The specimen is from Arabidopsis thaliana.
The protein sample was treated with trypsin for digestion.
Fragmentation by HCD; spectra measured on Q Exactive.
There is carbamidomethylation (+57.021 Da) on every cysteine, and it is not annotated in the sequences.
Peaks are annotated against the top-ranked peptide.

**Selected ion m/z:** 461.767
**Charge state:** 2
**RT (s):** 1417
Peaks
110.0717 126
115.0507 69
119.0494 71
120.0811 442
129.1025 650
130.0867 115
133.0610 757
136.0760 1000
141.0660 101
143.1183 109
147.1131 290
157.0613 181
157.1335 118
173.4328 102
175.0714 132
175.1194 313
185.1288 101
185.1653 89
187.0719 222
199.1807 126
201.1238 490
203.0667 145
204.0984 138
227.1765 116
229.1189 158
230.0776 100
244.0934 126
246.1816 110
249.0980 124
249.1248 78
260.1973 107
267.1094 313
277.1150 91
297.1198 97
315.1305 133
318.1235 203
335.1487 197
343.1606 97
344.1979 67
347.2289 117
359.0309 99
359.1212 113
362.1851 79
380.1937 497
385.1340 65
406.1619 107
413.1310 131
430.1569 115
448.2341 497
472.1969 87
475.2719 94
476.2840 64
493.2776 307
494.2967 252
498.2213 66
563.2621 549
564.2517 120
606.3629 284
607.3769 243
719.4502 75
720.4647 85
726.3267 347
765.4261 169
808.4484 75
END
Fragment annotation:
y1-18	129.10
imm(F)	120.08
y1	147.11
y4	494.30
y5	607.38
b2	203.07
a2	175.07
y3	347.23
y1-17	130.09
y2	246.18
y6	720.46
y4-18	476.28
Peptide call: SDIIFTVK - probable, 95%
Formula: C43H71N9O13 | Intensity explained: 21% | Bond coverage: 6 of 7 | Observed mass: 921.519 Da | Termini: one end was not made by the enzyme